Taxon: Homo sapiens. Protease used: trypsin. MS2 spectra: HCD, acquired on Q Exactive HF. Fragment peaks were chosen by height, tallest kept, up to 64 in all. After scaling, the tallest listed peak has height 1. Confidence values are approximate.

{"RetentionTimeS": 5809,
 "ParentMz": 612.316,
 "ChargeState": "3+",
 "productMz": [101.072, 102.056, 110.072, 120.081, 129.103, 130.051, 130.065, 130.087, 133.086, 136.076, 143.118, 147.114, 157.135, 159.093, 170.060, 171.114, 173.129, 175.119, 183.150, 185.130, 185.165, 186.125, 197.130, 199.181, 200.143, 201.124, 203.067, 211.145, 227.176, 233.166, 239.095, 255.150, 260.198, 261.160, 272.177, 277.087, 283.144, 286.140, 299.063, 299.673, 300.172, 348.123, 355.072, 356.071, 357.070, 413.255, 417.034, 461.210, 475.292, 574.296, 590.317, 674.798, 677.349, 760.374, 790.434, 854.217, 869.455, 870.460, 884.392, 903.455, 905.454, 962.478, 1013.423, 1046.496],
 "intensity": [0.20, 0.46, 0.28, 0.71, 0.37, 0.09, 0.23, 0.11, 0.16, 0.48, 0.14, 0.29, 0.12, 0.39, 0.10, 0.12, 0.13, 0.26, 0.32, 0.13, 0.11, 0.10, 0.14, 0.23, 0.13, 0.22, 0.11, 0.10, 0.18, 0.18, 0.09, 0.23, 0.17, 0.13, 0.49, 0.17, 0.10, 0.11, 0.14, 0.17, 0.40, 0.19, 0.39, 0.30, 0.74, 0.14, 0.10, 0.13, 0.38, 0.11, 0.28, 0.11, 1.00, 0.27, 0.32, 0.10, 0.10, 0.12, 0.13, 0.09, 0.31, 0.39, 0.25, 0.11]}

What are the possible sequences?
WLLAEM[Oxidation]LGDLSDSQLK
Conf.: very strong

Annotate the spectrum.
147.11 -> y1 | 260.20 -> y2 | 475.29 -> y4 | 590.32 -> y5 | 677.35 -> y6 | 790.43 -> y7 | 905.45 -> y8 | 962.48 -> y9 | 300.17 -> b2 | 413.26 -> b3 | 760.37 -> b6 | 129.10 -> y1-H2O | 130.09 -> y1-NH3 | 272.18 -> a2 | 286.14 -> LGD internal | 348.12 -> AEM[Oxidation] internal | 461.21 -> LAEM[Oxidation] internal | 101.07 -> immonium Q | 102.06 -> immonium E | 159.09 -> immonium W